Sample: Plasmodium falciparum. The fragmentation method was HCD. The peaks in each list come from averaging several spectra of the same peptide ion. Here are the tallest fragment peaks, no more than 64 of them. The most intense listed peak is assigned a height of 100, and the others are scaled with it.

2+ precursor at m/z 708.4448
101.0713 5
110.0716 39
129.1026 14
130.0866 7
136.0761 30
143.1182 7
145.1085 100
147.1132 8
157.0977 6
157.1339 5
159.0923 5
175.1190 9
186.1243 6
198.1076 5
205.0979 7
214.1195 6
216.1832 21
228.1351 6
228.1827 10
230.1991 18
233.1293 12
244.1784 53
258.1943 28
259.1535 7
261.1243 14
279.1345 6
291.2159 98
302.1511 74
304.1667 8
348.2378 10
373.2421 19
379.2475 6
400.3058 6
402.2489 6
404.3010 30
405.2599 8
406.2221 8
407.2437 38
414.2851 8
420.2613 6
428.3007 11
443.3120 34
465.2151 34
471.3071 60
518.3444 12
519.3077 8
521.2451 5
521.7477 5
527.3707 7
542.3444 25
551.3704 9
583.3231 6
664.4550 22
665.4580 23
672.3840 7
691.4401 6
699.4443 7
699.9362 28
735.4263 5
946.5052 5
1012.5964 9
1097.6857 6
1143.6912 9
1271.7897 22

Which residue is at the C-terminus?
Lysine [K].

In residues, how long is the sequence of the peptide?
Residue count: 9.

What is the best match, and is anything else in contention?
(+144.10)-RLEELLNLK(+144.10) (prob. 98%)

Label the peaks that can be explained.
* 145.11 = intact tag
* 291.22 = y1+
* 404.30 = y2+
* 699.94 = precursor-NH3++
* 518.34 = y3+
* 1012.60 = b7+
* 699.44 = precursor-H2O++
* 672.38 = b4+

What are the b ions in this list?
b4 and b7.

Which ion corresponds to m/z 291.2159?
m/z 291.2159 represents y1+, namely the last residue (K), charge 1+.